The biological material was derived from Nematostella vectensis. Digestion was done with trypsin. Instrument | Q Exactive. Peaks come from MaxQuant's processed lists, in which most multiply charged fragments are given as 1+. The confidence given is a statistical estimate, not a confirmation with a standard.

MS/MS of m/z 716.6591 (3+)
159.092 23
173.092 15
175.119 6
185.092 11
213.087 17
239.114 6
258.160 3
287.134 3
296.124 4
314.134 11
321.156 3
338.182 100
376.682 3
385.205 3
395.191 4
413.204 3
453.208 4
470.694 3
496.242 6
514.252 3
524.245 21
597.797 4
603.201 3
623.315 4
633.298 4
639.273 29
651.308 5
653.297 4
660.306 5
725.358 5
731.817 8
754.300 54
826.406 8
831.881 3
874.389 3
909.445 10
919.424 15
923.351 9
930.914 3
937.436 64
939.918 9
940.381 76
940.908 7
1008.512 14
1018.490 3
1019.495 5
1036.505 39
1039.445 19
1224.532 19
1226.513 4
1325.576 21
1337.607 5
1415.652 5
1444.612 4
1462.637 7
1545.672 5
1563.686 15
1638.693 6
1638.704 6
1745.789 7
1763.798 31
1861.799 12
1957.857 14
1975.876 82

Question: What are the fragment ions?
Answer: immonium W 159.092 | b2 173.092 | y1 175.119 | int. PD-CO 185.092 | int. PD 213.087 | int. TH 239.114 | int. TGQ 287.134 | int. TPD-H2O 296.124 | int. TPD 314.134 | y2-NH3 321.156 | y2 338.182 | int. PDTV 413.204 | y3 453.208 | y7++ 470.694 | int. PDTVT 514.252 | y4 524.245 | y5 639.273 | int. PDTVTH 651.308 | y12++ 731.817 | y6 754.300 | y14++ 831.881 | y7-NH3 923.351 | y16-H2O++ 930.914 | y16++ 939.918 | y7 940.381 | y8 1039.445 | y10 1224.532 | y11 1325.576 | y12-H2O 1444.612 | y12 1462.637 | y13-H2O 1545.672 | y13 1563.686 | y15-H2O 1745.789 | y15 1763.798 | y16-NH3 1861.799 | y17-H2O 1957.857 | y17 1975.876

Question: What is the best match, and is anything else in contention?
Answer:
1. ATPDTVTHTGQVWDDADYR 0.99

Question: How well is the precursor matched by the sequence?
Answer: Referenced to the computed m/z of 716.6591, the error is 0.0 ppm.